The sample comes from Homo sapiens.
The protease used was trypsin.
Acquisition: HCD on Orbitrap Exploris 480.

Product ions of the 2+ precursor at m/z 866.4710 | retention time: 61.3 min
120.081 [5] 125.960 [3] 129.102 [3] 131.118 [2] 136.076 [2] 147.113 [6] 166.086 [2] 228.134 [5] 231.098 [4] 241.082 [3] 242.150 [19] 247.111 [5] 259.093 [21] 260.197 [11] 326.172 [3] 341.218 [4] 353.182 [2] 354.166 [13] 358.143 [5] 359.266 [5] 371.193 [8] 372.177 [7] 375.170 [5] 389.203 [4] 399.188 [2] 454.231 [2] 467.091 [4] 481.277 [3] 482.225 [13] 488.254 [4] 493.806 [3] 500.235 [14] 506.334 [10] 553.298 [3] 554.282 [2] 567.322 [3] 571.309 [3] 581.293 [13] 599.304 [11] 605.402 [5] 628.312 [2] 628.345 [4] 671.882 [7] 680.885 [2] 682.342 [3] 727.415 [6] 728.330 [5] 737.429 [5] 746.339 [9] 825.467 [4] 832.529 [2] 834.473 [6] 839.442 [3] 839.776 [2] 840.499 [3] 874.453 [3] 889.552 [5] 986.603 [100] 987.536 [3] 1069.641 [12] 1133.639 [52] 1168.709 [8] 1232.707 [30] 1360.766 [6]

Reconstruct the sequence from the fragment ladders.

For the precursor at m/z 866.4710 in charge state 2+, the neutral mass is 1730.927 Da.

The y series goes from the C-terminus, and its starting value is water plus a proton (19.018):
y1 147.113: +128.095 = K
y2 260.197: +113.084 = L/I
y3 359.266: +99.069 = V
y4 506.334: +147.068 = F
y5 605.402: +99.068 = V
y7 832.529: +227.127 = a gap (could be A + R, or L/I + N, or Q + V, in either order)
y8 889.552: +57.023 = G
y9 986.603: +97.051 = P
y10 1133.639: +147.036 = M(+15.99)
y11 1232.707: +99.068 = V
y12 1360.766: +128.059 = Q
Subtract the last y ion from the whole peptide (MH+): 371.17 = residues not identified by this step

b ladder, read from the N-terminal end, beginning with a proton (1.007):
b2 259.093: +258.086 = a gap consistent with E + E
b3 372.177: +113.084 = L/I
b4 500.235: +128.058 = Q
b5 599.304: +99.069 = V
b6 746.339: +147.035 = M(+15.99)

Combined: (258.086 Da)LQVM(+15.99)PG(227.127 Da)VFVLK. These steps give only the mass of each gap. Any L could be I.

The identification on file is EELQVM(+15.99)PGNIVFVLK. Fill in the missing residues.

258.086 Da is EE, whose residues add up to 258.085.
227.127 Da is NI, whose residues add up to 227.127.
The whole peptide comes to 1730.928 Da, against 1730.927 measured.

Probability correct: 0.99
Peak assignments: 986.603 y9; 1133.639 y10; 1232.707 y11; 259.093 b2; 242.150 internal LQ; 500.235 b4; 581.293 b5-18; 482.225 b4-18; 354.166 b3-18; 1069.641 y10-64; 599.304 b5; 260.197 y2; 506.334 y4; 746.339 b6; 1168.709 y11-64; 371.193 internal ELQ; 372.177 b3; 147.113 y1; 1360.766 y12; 834.473 p-64^2; 605.402 y5; 889.552 y8; 375.170 internal QVM(+15.99); 247.111 internal VM(+15.99); 359.266 y3; 737.429 y13^2; 228.134 internal QV; 120.081 imm(F); 728.330 b6-18; 628.345 internal PGNIVF; 341.218 internal LQV; 231.098 a2; 488.254 internal LQVM(+15.99); 481.277 internal PGNIV; 567.322 y10^2; 241.082 b2-18; 682.342 b6-64; 493.806 y9^2; 571.309 a5; 129.102 y1-18; 353.182 internal ELQ-18; 680.885 y12^2; 832.529 y7